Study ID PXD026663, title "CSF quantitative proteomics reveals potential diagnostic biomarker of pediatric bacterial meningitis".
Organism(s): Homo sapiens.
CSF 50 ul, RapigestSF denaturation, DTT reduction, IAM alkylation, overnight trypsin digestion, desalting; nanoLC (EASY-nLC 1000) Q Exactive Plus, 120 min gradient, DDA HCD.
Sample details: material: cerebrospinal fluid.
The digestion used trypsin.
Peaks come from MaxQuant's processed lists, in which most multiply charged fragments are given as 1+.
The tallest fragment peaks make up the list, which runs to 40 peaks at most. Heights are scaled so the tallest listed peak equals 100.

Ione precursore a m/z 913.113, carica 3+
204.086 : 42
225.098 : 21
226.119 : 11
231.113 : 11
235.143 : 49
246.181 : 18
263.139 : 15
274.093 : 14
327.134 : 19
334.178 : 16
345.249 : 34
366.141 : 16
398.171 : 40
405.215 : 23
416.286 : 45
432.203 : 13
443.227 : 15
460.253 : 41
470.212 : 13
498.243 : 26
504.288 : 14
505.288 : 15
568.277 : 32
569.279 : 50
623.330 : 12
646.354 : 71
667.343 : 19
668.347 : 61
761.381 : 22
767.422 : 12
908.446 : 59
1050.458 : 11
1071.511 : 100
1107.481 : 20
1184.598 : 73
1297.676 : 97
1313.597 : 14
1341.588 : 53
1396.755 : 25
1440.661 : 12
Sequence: YVSH(cam)FETEGPHVLLYFDSVPTSR
P(correct): 35%
Also possible: YVSHFE(cam)TEGPHVLLYFDSVPTSR (confidence 15%); YVSHFETE(cam)GPHVLLYFDSVPTSR (confidence 15%); (cam)-YVSHFETEGPHVLLYFDSVPTSR (confidence 5%)
Precursor neutral mass: 2736.317 Da
Matched peaks (top candidate): y9+ (1071.511), y11+ (1297.676), y10+ (1184.598), y6+ (646.354), y8+ (908.446), b11+ (1341.588), a2+ (235.143), y4+ (460.253), y12+ (1396.755), y7+ (761.381), b9+ (1107.481), b2+ (263.139), y4-NH3+ (443.227), a11+ (1313.597), b12+ (1440.661), b8+ (1050.458)